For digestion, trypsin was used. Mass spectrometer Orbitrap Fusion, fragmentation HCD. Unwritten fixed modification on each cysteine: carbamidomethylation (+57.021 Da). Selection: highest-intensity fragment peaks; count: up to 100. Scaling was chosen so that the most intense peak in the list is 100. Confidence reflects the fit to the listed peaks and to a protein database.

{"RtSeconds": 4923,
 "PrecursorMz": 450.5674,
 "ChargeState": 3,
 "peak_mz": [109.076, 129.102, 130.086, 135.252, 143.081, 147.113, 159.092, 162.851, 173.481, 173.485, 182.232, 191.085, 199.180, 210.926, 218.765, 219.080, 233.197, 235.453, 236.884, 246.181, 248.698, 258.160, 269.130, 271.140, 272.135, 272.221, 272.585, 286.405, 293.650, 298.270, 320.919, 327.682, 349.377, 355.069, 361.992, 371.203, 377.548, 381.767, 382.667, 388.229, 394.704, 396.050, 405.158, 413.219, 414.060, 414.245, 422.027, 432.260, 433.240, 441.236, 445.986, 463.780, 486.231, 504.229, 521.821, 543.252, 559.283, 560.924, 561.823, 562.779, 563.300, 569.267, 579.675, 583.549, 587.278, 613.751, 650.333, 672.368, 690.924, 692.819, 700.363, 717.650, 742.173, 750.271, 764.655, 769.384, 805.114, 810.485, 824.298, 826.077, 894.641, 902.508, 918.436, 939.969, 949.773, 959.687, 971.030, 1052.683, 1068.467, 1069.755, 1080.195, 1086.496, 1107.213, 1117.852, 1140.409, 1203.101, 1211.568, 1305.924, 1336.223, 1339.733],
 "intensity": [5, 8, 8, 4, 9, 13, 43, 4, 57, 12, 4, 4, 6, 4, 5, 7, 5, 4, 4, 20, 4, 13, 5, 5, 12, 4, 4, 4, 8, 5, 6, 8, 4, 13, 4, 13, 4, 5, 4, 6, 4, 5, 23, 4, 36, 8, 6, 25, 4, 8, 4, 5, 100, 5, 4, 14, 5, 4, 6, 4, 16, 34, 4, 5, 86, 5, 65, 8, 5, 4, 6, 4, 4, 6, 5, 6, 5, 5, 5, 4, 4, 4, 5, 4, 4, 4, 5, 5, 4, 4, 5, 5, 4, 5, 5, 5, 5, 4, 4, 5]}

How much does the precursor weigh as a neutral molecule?
The m/z less the proton mass (1.00728), all multiplied by 3, is 1348.680 Da.

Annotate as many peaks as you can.
147.113 (y1), 246.181 (y2), 432.260 (y3), 563.300 (y4), 650.333 (y5), 272.135 (b2), 371.203 (b3), 486.231 (b4), 587.278 (b5), 700.363 (b6), 918.436 (b8), 129.102 (y1-H2O), 130.086 (y1-NH3), 569.267 (b5-H2O), 769.384 (b7-H2O), 1086.496 (b9-H2O), 559.283 (a5), 672.368 (a6), 191.085 (internal SM-CO), 219.080 (internal SM), 405.158 (internal SMW), 504.229 (internal SMWV), 159.092 (imm. W)

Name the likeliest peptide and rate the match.
RDVDTLSMWVK
Assignment confidence: 99%

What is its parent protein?
Uncharacterized protein (CHLRE_12g517150v5, A8J6A7), residues 398 to 408 (not unique: other genes encoding it, 1).

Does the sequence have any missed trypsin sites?
Missed sites: 1, after R1.